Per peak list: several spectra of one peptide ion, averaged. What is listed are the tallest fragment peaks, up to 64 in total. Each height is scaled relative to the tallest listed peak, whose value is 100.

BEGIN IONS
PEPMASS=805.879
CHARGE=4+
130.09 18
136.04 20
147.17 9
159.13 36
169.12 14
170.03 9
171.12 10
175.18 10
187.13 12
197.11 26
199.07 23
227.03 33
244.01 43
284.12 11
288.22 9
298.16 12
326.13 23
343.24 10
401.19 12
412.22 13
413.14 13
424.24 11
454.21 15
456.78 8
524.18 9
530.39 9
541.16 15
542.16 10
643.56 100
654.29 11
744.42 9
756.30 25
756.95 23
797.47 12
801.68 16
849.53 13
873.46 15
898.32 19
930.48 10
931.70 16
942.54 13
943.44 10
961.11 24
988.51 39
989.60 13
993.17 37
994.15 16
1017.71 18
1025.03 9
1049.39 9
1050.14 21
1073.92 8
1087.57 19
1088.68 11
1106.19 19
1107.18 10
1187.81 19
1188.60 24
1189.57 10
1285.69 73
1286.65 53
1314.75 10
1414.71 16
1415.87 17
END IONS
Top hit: WGVSVGNM(+15.99)YLITGEHGDTDLEEM(+15.99)LSGLHK
Confidence in the match: 99%
Theoretical neutral mass: 3219.4853 Da | Cleavages seen: 18 of 28 | Source protein: Sucrose-phosphate synthase (SPS, P31927) | Protein positions: 979-1007 | Order not shown by the fragments: W1-G2, S4-V5, G6-M8, G13-E14, H15-D19, G26-L27
Fragment annotation: 244.01 [b2]; 993.17 [y18++]; 159.13 [imm(W)]; 136.04 [imm(Y)]; 898.32 [y24+++]; 1187.81 [y21++]; 1106.19 [y20++]; 130.09 [y1-NH3]; 541.16 [y5]; 454.21 [y4]; 942.54 [y17++]; 849.53 [y15++]; 412.22 [b4-H2O]; 401.19 [y7++]; 284.12 [y2]; 654.29 [y6]; 930.48 [y8]; 343.24 [b3]; 1025.03 [b19++]; 530.39 [y9++]; 147.17 [y1]; 1049.39 [y19++]

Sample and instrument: The sample was sourced from Zea mays. Fragmentation | HCD. MS2 resolution: low (0.5 m/z tolerance).